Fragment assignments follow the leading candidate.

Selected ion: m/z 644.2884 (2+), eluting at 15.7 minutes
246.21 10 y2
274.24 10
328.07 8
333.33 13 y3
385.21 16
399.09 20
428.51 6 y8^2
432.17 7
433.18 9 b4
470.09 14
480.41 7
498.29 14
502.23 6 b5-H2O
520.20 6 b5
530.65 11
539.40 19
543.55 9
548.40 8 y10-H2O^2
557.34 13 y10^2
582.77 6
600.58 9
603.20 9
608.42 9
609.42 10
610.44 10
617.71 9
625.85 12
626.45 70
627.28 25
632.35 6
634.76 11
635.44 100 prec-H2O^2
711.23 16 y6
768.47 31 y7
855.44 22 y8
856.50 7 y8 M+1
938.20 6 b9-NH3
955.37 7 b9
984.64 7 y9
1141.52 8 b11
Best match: SSEESGTNYSVK
Estimated probability: 99%
PTMs: none; Formula: C52H82N14O24; Monoisotopic mass: 1286.5626 Da; Precursor error: -0.3 ppm; Matched intensity: 46%; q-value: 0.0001

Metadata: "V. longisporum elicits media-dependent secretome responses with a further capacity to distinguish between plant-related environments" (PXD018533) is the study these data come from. The analysed material came from Verticillium longisporum. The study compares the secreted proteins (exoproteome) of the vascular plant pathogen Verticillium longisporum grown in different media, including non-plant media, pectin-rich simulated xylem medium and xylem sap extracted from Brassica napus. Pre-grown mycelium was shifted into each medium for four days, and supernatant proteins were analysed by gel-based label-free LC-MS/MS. Recorded for this sample: strain: Vl43; material: culture supernatant (exoproteome); medium: simulated xylem medium; time: 4 days in test medium after 4 days pre-culture. Proteins were proteolysed with trypsin. Peptides were fragmented with CID and the spectra were recorded on LTQ Orbitrap Velos. Fragment m/z values are accurate only to about 0.5.